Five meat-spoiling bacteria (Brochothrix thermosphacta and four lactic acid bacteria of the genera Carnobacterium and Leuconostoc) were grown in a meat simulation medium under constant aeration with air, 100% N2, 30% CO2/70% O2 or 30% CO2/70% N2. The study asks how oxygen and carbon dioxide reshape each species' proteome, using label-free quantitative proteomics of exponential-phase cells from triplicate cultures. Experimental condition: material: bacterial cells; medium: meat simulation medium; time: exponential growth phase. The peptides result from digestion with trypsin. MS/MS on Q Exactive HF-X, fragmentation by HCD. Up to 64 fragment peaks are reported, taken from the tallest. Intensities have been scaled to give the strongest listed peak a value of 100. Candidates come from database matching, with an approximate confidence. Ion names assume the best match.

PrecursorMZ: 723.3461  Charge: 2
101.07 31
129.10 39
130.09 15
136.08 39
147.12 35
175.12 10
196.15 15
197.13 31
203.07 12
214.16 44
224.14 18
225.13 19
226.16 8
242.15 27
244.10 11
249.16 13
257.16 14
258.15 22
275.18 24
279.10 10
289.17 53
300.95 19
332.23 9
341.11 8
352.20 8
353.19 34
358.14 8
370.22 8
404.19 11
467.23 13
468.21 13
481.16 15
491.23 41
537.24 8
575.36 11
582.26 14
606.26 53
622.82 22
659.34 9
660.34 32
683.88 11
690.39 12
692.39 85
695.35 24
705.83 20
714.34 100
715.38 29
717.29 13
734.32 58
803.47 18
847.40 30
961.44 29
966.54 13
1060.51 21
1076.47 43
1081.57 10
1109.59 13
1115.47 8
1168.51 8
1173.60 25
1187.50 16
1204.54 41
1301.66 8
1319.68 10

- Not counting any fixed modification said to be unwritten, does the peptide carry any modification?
  No, nothing to report.

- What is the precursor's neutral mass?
  It is 1444.678 Da, since (m/z − 1.00728) × 2 gives that value.

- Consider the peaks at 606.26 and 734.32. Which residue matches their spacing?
  The interval measures 128.06 and matches glutamine (Q), residue mass 128.06.

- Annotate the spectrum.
  * 175.12 = y1+
* 289.17 = y2+
* 404.19 = y3+
* 491.23 = y4+
* 606.26 = y5+
* 734.32 = y6+
* 847.40 = y7+
* 961.44 = y8+
* 1076.47 = y9+
* 1204.54 = y10+
* 242.15 = b2+
* 370.22 = b3+
* 717.29 = y6-NH3+
* 1187.50 = y10-NH3+
* 224.14 = b2-H2O+
* 225.13 = b2-NH3+
* 352.20 = b3-H2O+
* 353.19 = b3-NH3+
* 467.23 = b4-H2O+
* 468.21 = b4-NH3+
* 582.26 = b5-NH3+
* 695.35 = b6-NH3+
* 101.07 = a1+
* 214.16 = a2+
* 714.34 = parent-H2O++
* 244.10 = int. QD
* 358.14 = int. QDN

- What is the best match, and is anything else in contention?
  QLQDNLQDSDNR (confidence 99%)
Probably mixed in: SDYDYLDKDGKK, 2+, precursor 723.85. Ions: y1+ 147.12, b2+ 203.07, y3+ 332.23, b4+ 481.16, y5+ 575.36, y6+ 690.39, y7+ 803.47, y8+ 966.54, y9+ 1081.57, b9+ 1115.47